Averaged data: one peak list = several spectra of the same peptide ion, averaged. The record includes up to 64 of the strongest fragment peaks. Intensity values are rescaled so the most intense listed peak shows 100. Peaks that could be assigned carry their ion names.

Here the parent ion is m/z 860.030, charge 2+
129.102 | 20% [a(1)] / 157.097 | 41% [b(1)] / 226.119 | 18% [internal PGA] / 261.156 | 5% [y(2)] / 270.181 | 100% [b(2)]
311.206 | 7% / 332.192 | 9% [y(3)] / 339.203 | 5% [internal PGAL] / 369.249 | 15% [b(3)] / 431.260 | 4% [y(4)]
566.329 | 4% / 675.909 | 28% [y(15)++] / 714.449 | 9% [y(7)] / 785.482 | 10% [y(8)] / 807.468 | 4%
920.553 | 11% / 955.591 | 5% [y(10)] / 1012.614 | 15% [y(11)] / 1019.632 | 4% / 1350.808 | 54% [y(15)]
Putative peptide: (+43.01)-LLVPGALGGLAGLLVANK
Certainty: confident, 99%
Mods: carbamylation on the N-terminus | Formula: C79H139N21O21 | Calculated mass: 1718.0454 Da | Source protein: Inner membrane protein YebE (yebE, P33218) | Position in protein: 30-47 | Residues whose order the peaks leave open: P4-L7, G9-L10, G12-L14, N17-K18

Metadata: Taxonomy: Escherichia coli. Fragmentation type: HCD.